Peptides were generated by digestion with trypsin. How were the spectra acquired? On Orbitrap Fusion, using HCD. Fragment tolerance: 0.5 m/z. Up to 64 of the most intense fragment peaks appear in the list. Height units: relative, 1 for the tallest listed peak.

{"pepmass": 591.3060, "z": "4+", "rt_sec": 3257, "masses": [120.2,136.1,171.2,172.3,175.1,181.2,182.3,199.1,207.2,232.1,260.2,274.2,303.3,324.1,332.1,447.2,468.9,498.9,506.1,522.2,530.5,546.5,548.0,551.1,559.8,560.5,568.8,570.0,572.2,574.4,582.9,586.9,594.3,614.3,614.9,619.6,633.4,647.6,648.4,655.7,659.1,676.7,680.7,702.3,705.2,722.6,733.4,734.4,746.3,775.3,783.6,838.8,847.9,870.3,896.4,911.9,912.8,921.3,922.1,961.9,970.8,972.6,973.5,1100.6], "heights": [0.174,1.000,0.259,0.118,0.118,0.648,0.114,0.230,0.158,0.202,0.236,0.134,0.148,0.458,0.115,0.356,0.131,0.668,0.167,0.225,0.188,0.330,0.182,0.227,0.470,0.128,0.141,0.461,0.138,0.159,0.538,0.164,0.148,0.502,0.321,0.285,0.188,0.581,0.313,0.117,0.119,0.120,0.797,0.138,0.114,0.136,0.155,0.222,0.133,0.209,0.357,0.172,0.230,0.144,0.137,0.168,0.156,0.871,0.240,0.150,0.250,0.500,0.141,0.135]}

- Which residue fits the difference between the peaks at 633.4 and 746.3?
  The gap amounts to 112.9; the matching residue is leucine or isoleucine (L/I) at residue mass 113.1.

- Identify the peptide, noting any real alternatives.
  YC[Carbamidomethyl]VVFQTLNHKPELSVNASR (confident, 99%)

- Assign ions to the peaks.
  y1 (175.1) | y4 (447.2) | y5 (546.5) | y6 (633.4) | y7 (746.3) | y9 (972.6) | y10 (1100.6) | y10^2 (551.1) | y11^2 (619.6) | y12^2 (676.7) | y14^2 (783.6) | y15^2 (847.9) | y16^2 (921.3) | y17^2 (970.8) | y17^3 (647.6) | y18^3 (680.7) | b2 (324.1) | b4 (522.2) | p-H2O^4 (586.9) | imm(F) (120.2) | imm(Y) (136.1) | y9 M+1 (973.5)